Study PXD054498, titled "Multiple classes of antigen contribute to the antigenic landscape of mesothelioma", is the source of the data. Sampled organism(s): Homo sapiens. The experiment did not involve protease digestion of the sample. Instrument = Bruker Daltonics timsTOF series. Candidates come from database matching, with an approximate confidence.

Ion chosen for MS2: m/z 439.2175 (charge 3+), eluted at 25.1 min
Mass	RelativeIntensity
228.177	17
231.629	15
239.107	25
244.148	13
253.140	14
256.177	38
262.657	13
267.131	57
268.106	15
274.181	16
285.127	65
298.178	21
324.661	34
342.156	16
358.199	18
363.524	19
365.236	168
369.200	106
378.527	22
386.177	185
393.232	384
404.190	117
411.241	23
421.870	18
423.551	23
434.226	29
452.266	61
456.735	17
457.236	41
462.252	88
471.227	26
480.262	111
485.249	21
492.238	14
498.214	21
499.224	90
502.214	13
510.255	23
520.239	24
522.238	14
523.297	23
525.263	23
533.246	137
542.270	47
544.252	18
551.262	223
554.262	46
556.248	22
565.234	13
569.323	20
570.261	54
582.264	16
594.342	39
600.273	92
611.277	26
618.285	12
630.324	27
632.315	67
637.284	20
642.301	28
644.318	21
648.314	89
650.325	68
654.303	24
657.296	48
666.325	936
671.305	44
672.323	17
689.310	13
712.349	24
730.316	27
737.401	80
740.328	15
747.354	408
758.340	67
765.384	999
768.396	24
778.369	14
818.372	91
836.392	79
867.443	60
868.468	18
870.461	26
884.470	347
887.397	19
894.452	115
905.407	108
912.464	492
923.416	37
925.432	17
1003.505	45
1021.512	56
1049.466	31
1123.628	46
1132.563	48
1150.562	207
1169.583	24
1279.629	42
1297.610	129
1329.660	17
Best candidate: RVHSADVFHTF (confidence 99%)
PTMs: none; Chemical formula: C60H86N18O16; Calculated mass: 1314.6469 Da; Precursor error: -12.3 ppm; Bond coverage: 8 of 10; Source protein: Prostacyclin synthase (PTGIS, Q16647); Protein's organism: Homo sapiens
Fragment matches:
* 228.177 = a2
* 231.629 = b4-H2O++
* 239.107 = HT internal
* 256.177 = b2
* 267.131 = y2
* 285.127 = FH internal
* 324.661 = b6-H2O++
* 365.236 = a3
* 386.177 = y3-H2O
* 393.232 = b3
* 404.190 = y3
* 452.266 = a4
* 456.735 = b8++
* 462.252 = b4-H2O
* 480.262 = b4
* 485.249 = VFHT internal
* 499.224 = DVFH internal
* 525.263 = b9++
* 533.246 = y4-H2O
* 551.262 = y4
* 632.315 = y5-H2O
* 648.314 = b6-H2O
* 650.325 = y5
* 666.325 = b6
* 737.401 = a7
* 765.384 = b7
* 818.372 = y7-H2O
* 836.392 = y7
* 884.470 = a8
* 894.452 = b8-H2O
* 905.407 = y8-H2O
* 912.464 = b8
* 923.416 = y8
* 1132.563 = b10-H2O
* 1150.562 = b10